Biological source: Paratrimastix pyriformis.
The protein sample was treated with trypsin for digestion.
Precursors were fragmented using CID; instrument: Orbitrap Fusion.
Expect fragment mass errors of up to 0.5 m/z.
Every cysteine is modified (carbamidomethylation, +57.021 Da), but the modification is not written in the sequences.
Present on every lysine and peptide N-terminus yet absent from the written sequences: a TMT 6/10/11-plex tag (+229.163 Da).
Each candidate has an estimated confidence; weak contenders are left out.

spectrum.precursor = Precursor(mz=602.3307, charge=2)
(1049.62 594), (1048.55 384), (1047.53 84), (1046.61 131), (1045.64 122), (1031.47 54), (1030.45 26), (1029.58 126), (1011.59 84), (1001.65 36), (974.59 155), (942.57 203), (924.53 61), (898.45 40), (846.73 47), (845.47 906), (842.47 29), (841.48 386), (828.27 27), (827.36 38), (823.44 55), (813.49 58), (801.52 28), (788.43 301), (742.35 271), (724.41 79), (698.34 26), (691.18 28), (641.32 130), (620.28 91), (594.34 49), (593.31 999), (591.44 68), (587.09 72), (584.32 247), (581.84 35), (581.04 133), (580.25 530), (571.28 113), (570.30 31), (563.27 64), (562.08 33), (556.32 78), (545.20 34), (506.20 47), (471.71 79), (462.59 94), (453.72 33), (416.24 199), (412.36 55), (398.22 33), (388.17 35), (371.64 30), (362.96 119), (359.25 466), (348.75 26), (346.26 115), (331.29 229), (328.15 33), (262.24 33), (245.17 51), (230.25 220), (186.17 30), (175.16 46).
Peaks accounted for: precursor-H2O++ 593.31 | y9+ 845.47 | b1+ 359.25 | b7+ 841.48 | y8+ 788.43 | b6+ 742.35 | b4+ 584.32 | a1+ 331.29 | b8+ 942.57 | b2+ 416.24 | b5+ 641.32 | b9+ 1029.58 | y7++ or y3-NH3+ 346.26 | y6+ 620.28 | b9-H2O+ 1011.59 | b6-H2O+ 724.41 | a4+ 556.32 | y5+ 563.27 | b8-H2O+ 924.53 | a7+ 813.49 | b7-H2O+ 823.44 | y2-NH3+ 245.17 | y1+ 175.16 | y9-H2O+ 827.36 | a2+ 388.17 | b2-H2O+ 398.22 | y2+ 262.24 | b7+ 13C 842.47 | b9+ 13C 1030.45
Likeliest peptide: EGPAGTVTSR - 0.99
Monoisotopic mass: 1202.6458 Da
Matched intensity: 60%
Cleavages seen: 8 of 9
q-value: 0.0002
Observed mass: 1202.647 Da